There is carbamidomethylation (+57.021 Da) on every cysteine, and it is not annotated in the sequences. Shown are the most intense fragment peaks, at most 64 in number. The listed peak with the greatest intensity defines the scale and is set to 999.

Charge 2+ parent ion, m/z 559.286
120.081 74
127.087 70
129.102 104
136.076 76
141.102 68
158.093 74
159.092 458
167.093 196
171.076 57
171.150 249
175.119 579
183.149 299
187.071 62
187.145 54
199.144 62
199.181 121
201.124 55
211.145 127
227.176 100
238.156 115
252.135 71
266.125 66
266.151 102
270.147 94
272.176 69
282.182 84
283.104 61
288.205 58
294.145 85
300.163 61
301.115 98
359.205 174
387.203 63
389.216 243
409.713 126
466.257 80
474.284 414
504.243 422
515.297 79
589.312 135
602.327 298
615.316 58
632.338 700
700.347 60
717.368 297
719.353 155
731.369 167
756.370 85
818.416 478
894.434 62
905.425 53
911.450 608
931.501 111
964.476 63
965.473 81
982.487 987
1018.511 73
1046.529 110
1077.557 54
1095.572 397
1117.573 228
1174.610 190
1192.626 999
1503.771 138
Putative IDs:
#1 ADLWKDVDR (99%)
PTMs: none; Order not shown by the fragments: V7-D8
Interpreted peaks: 175.119 [y1+], 389.216 [y3+], 504.243 [y4+], 632.338 [y5+], 818.416 [y6+], 409.713 [y6++], 931.501 [y7+], 466.257 [y7++], 1046.529 [y8+], 187.071 [b2+], 158.093 [y1-NH3+], 615.316 [y5-NH3+], 1117.573 [precursor+], 159.092 [imm(W)]

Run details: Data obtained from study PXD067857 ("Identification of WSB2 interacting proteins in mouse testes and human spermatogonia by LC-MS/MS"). Species in the dataset: Homo sapiens and Mus musculus. The sample: material: testis lysate; treatment: control IgG pull-down. The enzyme used for digestion was trypsin. What were the spectra measured on? Orbitrap Fusion Lumos. Fragment peaks have been charge-reduced to 1+ wherever their charge could be determined.